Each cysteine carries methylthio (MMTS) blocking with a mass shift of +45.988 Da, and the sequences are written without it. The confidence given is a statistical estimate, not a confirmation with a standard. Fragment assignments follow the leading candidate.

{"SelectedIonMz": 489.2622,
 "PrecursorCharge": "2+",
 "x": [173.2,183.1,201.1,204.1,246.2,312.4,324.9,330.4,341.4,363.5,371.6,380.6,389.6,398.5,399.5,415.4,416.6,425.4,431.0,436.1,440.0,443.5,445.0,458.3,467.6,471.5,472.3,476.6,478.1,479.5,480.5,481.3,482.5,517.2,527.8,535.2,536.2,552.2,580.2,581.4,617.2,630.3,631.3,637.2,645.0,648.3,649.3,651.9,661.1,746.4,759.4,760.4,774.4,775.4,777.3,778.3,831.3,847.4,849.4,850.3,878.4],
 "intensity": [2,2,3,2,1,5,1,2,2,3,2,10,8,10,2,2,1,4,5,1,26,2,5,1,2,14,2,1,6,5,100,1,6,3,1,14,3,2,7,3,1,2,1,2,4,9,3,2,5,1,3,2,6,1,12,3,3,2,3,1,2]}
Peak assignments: 204.1 = y_2 +GK | 535.2 = y_5 +HGH | 648.3 = y_6 +L | 777.3 = y_7 +E | 389.6 = y_7^2 | 440.0 = y_8^2 +T | 201.1 = b_2 +VT | 580.2 = b_5 +ELH | 637.2 = b_6 +G | 774.4 = b_7 +H | 831.3 = b_8 +G | 517.2 = y_5-H2O | 759.4 = y_7-H2O | 480.5 = precursor-H2O^2 | 536.2 = y_5 iso1 | 581.4 = b_5 iso1 | 649.3 = y_6 iso1 | 775.4 = b_7 iso1 | 778.3 = y_7 iso1
Peptide matches:
  VTELHGHGK (confidence 0.99)
Chemical formula: C42H68N14O13 | Theoretical neutral mass: 976.5090 Da | Mass error: +0.8 ppm | Share of listed intensity explained: 62% | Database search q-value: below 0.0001 | Protein: Dihydrolipoyl dehydrogenase (BEMITA_LOCUS11262, A0A7S5HGS6) | Species: Bemisia tabaci | Precursor neutral mass: 976.510 Da | Order not shown by the fragments: none

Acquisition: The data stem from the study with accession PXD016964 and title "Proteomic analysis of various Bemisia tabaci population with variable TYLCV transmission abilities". The sample derives from Bemisia tabaci. Whole-body proteomes of nine laboratory-reared whitefly populations from two cryptic species (MEAM1 and MED) differing in their ability to transmit Tomato yellow leaf curl virus were compared. The aim was to find insect and bacterial symbiont proteins associated with efficient virus transmission, with three biological and three technical replicates per population. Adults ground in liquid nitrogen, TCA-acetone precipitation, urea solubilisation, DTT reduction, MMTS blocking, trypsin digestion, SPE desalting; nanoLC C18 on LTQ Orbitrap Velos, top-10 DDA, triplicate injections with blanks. Conditions of this sample: material: whole adult insects; medium: cotton seedlings. The peptides result from digestion with trypsin. Recorded on LTQ Orbitrap Velos. Fragments were measured at unit resolution, so match them within 0.5 m/z.